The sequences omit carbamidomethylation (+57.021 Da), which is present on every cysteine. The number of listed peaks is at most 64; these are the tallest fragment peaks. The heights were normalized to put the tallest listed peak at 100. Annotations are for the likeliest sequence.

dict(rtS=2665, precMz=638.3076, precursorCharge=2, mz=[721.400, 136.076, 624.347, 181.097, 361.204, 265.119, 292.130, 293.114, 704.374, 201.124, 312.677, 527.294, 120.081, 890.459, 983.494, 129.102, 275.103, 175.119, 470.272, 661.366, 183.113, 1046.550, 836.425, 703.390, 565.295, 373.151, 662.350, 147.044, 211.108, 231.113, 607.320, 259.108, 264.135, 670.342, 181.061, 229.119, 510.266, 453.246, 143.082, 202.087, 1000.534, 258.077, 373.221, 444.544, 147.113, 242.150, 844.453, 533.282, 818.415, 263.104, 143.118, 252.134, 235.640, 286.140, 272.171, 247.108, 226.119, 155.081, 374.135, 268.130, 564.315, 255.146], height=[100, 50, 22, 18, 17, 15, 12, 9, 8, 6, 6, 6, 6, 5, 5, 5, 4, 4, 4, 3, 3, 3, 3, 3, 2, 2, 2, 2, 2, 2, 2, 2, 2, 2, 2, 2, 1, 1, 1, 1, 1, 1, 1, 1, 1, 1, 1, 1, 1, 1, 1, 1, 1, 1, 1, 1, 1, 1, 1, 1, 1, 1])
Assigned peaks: imm F 120.081 | imm Y 136.076 | internal-PG 155.081 | y1 175.119 | internal-PPG 252.134 | y5-H2O++ 255.146 | internal-FD 263.104 | a2 264.135 | b2-NH3 275.103 | b2 292.130 | y6++ 312.677 | y7++ 361.204 | y3 373.221 | y4-NH3 453.246 | y4 470.272 | y5-NH3 510.266 | y5 527.294 | y6-NH3 607.320 | y6 624.347 | y7-H2O 703.390 | y7-NH3 704.374 | y7 721.400 | y8-H2O 818.415 | y8 836.425 | y9 983.494
Top hit: YQFDPPGPPTR isolated at M+1
Confidence in the match: 0.75
Close rivals: YQ(deam)FDPPGPPTR (0.15)
A deamidated peptide is hard to tell from a heavier isotope of the unmodified one.
Observed mass: 1274.601 Da (M+1 peak)

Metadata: Species: Homo sapiens. Digestion was done with trypsin. For these spectra the fragmentation method was HCD.